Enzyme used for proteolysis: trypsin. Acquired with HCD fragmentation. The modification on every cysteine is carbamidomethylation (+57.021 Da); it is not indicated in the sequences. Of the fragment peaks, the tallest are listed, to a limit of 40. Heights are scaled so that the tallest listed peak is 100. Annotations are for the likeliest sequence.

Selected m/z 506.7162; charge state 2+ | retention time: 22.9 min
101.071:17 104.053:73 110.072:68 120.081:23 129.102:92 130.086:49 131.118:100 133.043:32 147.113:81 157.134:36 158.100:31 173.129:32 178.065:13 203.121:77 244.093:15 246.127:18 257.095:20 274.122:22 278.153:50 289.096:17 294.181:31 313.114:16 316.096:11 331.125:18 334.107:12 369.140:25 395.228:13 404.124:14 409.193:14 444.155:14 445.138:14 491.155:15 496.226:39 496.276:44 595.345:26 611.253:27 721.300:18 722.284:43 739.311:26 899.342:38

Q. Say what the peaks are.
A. 147.11 (y1 +K), 278.15 (y2 +M), 409.19 (y3 +M), 496.23 (y4 +S), 611.25 (y5 +D), 739.31 (y6 +Q), 899.34 (y7 +C), 274.12 (b2 +LC), 129.10 (y1-H2O), 130.09 (y1-NH3), 721.30 (y6-H2O), 722.28 (y6-NH3), 246.13 (a2), 313.11 (QDS-H2O internal), 316.10 (DSM-H2O internal), 331.13 (QDS internal), 334.11 (DSM internal), 404.12 (CQD internal), 491.16 (CQDS internal), 101.07 (Q immonium), 104.05 (M immonium), 133.04 (C(cam) immonium)

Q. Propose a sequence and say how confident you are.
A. LCQDSMMK
Probability correct: 99%

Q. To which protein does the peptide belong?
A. Disabled homolog 1 (Dab1, P97318), residues 60 to 67.

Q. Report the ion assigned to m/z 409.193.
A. m/z 409.193 corresponds to y3, i.e. the last 3 residues (MMK), charge 1+.

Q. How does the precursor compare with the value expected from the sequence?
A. The calculated m/z is 506.7167, so the error is -0.9 ppm.